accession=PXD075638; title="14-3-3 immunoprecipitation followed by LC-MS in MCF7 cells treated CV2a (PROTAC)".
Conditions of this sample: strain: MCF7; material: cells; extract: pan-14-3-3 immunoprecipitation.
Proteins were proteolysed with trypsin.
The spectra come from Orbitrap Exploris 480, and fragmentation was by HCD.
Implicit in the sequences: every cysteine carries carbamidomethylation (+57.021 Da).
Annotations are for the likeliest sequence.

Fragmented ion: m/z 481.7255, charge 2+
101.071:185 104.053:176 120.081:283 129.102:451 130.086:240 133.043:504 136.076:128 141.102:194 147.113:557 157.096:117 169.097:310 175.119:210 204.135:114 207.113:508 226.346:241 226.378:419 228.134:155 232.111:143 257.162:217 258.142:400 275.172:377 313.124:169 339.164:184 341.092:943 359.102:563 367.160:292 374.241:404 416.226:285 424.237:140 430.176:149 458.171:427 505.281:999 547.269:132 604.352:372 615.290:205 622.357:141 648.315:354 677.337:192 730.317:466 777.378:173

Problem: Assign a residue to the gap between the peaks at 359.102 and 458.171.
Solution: The residue matching the gap of 99.069 is valine (V), residue mass 99.068.

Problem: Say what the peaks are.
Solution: 147.113 [y1 +K] | 275.172 [y2 +Q] | 374.241 [y3 +V] | 505.281 [y4 +M] | 604.352 [y5 +V] | 359.102 [b3 +[Gln->pyro-Glu]-QSC] | 458.171 [b4 +V] | 129.102 [y1-H2O] | 130.086 [y1-NH3] | 257.162 [y2-H2O] | 258.142 [y2-NH3] | 341.092 [b3-H2O] | 430.176 [a4] | 228.134 [int. VQ] | 101.071 [Imm-Q] | 104.053 [Imm-M] | 133.043 [Imm-C(cam)]

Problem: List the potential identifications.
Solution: [Gln->pyro-Glu]-QSCVMVQK
Match confidence: 0.99

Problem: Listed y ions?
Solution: y1, y2, y3, y4 and y5.

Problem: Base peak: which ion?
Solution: The annotation at m/z 505.281 is y4, which stands for the last 4 residues (MVQK), charge 1+.

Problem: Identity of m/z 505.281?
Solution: The peak at m/z 505.281 is y4: the last 4 residues (MVQK), charge 1+.

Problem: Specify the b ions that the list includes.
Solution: b3 and b4.